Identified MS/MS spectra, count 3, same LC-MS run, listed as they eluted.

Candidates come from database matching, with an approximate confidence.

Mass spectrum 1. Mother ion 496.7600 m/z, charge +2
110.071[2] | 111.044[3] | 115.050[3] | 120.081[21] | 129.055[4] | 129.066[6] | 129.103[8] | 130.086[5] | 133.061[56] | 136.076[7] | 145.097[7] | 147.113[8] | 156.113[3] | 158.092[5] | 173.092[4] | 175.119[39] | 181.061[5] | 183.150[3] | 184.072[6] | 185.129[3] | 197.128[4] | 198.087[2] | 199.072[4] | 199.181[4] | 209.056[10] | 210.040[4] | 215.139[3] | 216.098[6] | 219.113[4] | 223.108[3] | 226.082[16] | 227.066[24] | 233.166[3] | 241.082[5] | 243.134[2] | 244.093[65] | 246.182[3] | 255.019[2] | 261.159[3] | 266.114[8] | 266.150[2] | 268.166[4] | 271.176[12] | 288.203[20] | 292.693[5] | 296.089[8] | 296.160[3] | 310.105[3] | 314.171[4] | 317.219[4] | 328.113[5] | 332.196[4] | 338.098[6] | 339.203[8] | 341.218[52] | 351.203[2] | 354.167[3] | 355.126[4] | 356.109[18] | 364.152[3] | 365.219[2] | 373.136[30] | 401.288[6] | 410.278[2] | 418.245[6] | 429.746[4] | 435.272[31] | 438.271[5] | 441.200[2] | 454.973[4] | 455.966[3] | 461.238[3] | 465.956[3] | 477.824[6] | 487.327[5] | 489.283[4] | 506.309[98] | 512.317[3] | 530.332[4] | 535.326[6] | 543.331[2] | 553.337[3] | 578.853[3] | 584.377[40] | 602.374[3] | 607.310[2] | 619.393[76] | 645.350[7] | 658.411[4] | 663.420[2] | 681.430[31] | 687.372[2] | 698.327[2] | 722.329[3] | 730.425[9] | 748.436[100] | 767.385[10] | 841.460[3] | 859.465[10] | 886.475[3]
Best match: DQEIAFLR picked at isotope +1 (confidence 90%)
Matched peaks:
- y1, 175.12
- y2, 288.20
- y3, 435.27
- y4, 506.31
- y5, 619.39
- y6, 748.44
- b2, 244.09
- b3, 373.14
- y1-NH3, 158.09
- y2-NH3, 271.18
- y3-NH3, 418.25
- y4-NH3, 489.28
- y6-H2O, 730.43
- y7-NH3, 859.47
- y7-H2O^2, 429.75
- b2-H2O, 226.08
- b2-NH3, 227.07
- b3-H2O, 355.13
- b3-NH3, 356.11
- a2, 216.10
- internal IA, 185.13
- internal EI-CO, 215.14
- internal AF, 219.11
- internal FL-CO, 233.17
- internal EI, 243.13
- internal FL, 261.16
- internal EIA-H2O, 296.16
- internal EIA, 314.17
- internal IAF, 332.20
- internal EIAF, 461.24
- immonium F, 120.08

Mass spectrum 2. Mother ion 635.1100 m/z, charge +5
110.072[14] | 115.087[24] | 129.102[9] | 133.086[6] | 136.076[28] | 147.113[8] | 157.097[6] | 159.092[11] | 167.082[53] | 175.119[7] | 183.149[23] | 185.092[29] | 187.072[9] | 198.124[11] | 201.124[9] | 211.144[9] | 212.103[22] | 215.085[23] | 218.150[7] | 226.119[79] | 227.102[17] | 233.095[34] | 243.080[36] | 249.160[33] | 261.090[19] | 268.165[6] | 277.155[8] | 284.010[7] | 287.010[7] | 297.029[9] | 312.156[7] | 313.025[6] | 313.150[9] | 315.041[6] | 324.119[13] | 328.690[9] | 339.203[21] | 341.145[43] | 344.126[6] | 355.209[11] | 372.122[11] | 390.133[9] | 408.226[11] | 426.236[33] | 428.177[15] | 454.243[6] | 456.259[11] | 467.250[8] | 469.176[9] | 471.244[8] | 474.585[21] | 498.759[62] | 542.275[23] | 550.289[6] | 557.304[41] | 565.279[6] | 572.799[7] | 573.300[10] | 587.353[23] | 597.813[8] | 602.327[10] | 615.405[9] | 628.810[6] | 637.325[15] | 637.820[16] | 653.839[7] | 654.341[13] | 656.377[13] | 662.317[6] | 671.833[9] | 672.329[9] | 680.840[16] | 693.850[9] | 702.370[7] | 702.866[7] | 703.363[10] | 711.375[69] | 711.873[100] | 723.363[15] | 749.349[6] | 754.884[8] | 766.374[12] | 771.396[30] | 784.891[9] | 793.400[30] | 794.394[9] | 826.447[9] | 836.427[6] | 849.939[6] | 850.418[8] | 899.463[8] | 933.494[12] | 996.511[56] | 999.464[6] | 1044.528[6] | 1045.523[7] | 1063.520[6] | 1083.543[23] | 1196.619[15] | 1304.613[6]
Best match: EMEPLGWIHTQPNESPQLSPQDVTTHAK picked at isotope +1 (confidence 90%)
Matched peaks:
- y1, 147.11
- y2, 218.15
- y3, 355.21
- y4, 456.26
- y5, 557.30
- y6, 656.38
- y6^2, 328.69
- y7, 771.40
- y8, 899.46
- y9, 996.51
- y9^2, 498.76
- y10, 1083.54
- y10^2, 542.28
- y11, 1196.62
- y13^2, 711.38
- y13^3, 474.59
- y14^2, 754.88
- b2, 261.09
- b3, 390.13
- y1-H2O, 129.10
- y2-NH3, 201.12
- y12-H2O^2, 653.84
- y13-H2O^2, 702.37
- y13-NH3^2, 702.87
- b2-H2O, 243.08
- b3-H2O, 372.12
- b4-H2O, 469.18
- b11-H2O, 1304.61
- a2, 233.10
- internal PLG, 268.17
- internal SPQ, 313.15
- internal PQL, 339.20
- internal PNE, 341.15
- internal SPQL, 426.24
- internal PNES, 428.18
- internal PLGW, 454.24
- immonium H, 110.07
- immonium W, 159.09
- y12-H2O^2 M+1, 654.34
- y13-NH3^2 M+1, 703.36
- y13^2 M+1, 711.87

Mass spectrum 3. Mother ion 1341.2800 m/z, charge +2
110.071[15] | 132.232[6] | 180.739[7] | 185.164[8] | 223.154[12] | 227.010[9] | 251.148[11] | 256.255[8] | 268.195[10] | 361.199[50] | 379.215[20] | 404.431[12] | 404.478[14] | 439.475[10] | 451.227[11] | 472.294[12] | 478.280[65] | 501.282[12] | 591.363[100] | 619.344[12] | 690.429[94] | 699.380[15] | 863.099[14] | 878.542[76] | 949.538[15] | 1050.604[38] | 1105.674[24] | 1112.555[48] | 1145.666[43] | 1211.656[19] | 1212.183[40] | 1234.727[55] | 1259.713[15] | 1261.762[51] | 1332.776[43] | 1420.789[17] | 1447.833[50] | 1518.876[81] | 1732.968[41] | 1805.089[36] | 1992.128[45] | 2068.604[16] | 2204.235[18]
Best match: HIQVLVSTATLAWGVNLPAHTVIIK (confidence 99%)
Matched peaks:
- y8, 878.54
- y10, 1105.67
- y12, 1261.76
- y13, 1447.83
- y14, 1518.88
- y19, 1992.13
- b2, 251.15
- b3, 379.22
- b4, 478.28
- b5, 591.36
- b6, 690.43
- b9, 949.54
- b10, 1050.60
- b12, 1234.73
- b13, 1420.79
- b3-H2O, 361.20
- b11-H2O, 1145.67
- b24-NH3^2, 1259.71
- a2, 223.15
- precursor-NH3^2, 1332.78
- immonium H, 110.07

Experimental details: Taxon: Homo sapiens. Enzymatic digestion was performed using trypsin. Fragmentation = HCD.